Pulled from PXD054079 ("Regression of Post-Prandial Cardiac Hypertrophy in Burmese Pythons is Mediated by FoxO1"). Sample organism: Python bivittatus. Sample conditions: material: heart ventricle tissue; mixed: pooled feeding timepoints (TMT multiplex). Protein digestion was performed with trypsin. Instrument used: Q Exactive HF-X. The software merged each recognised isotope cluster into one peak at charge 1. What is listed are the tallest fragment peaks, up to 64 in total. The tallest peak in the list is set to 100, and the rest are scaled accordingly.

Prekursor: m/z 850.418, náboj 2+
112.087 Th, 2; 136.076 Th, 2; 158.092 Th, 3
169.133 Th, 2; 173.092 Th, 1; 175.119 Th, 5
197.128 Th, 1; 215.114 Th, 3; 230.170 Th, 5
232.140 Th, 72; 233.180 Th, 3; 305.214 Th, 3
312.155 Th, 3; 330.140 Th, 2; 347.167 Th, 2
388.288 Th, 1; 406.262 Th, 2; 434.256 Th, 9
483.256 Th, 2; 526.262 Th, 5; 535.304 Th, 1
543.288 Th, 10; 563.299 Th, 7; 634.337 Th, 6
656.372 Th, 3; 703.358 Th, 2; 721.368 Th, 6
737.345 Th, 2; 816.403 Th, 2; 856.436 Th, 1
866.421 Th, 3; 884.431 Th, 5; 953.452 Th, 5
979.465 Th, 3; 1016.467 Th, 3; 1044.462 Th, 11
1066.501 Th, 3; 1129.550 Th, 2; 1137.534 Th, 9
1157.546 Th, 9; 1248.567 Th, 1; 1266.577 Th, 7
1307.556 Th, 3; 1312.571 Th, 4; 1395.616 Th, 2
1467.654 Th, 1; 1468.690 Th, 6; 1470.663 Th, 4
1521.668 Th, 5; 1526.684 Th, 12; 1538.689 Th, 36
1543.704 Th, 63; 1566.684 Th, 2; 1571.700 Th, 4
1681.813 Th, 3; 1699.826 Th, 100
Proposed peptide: [TMTpro]-EEASYC[Carbamidomethyl]LPVDGR
Posterior probability: 99%
Calculated monoisotopic mass: 1698.8208 Da
Bond coverage: 10 of 11
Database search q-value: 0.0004
From protein: Alpha-2-macroglobulin (LOC103057914, A0A9F5J5F3)
Species: Python bivittatus
Observed mass: 1698.821 Da
Order taken from the database: P8-V9
Peak assignments: imm R-NH3 = 112.09, imm Y = 136.08, y1-NH3 = 158.09, int(PV-CO) = 169.13, y1 = 175.12, int(PV) = 197.13, y2-NH3 = 215.11, y2 = 232.14, intact tag = 305.21, int(PVD) = 312.16, y3-NH3 = 330.14, y3 = 347.17, a1 = 406.26, b1 = 434.26, y5-NH3 = 526.26, a2 = 535.30, y5 = 543.29, b2 = 563.30, b3 = 634.34, y6 = 656.37, b4-H2O = 703.36, b4 = 721.37, y7 = 816.40, a5 = 856.44, b5-H2O = 866.42, b5 = 884.43, y8 = 979.47, a6 = 1016.47, b6 = 1044.46, y9 = 1066.50, a7 = 1129.55, y10 = 1137.53, b7 = 1157.55, y11-H2O = 1248.57, y11 = 1266.58, b10 = 1468.69, precursor = 1699.83